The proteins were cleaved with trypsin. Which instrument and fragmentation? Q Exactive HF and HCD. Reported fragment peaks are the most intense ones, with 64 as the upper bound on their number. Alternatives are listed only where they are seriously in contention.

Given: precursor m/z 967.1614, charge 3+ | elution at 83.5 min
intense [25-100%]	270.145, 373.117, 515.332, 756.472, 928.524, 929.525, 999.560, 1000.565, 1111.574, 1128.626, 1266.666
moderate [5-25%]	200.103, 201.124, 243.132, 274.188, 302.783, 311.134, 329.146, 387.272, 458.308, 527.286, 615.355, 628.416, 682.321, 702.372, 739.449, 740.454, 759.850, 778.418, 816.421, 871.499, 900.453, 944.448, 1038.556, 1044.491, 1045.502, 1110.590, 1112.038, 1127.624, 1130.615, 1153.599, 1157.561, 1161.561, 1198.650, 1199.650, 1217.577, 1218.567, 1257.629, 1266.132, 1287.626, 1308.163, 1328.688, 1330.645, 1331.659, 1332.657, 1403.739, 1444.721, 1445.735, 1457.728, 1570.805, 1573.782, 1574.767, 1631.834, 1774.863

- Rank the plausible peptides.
  1) STVTGVEMFHQILEEAQAGDQLGALVR | 0.99

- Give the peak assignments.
  928.52  y9
1000.57  y10 isotope
999.56  y10
515.33  y5
756.47  y7
270.15  b3-H2O
1332.66  b12 2nd isotope
1331.66  b12 isotope
1127.62  y11
628.42  y6
274.19  y2
1330.65  b12
871.50  y8
1110.59  y11-NH3
387.27  y3
1198.65  y12
458.31  y4
329.15  int(EAQ)
311.13  int(EAQ-H2O)
527.29  b6-H2O
739.45  y7-NH3
1217.58  b11